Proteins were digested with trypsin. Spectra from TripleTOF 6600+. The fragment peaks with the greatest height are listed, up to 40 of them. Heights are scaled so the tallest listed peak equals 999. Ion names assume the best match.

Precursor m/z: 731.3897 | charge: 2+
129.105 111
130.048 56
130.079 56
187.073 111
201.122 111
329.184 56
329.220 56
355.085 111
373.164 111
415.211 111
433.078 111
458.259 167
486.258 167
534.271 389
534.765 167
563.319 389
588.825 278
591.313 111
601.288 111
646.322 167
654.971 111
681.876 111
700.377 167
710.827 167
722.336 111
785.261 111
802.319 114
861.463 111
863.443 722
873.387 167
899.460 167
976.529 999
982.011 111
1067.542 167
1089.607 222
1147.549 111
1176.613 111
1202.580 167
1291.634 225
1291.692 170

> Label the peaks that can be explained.
y5 (563.319) | y6 (700.377) | y7 (863.443) | y8 (976.529) | y9 (1089.607) | y10 2+ (588.825) | b5 (486.258) | b8 (899.460) | y2-NH3 (201.122) | a5 (458.259) | internal AD (187.073)

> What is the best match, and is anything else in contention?
VADSIIYHPTFAK [99%]

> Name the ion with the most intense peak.
m/z: 976.529 | Ion: y8 | Description: the last 8 residues (IYHPTFAK), charge 1+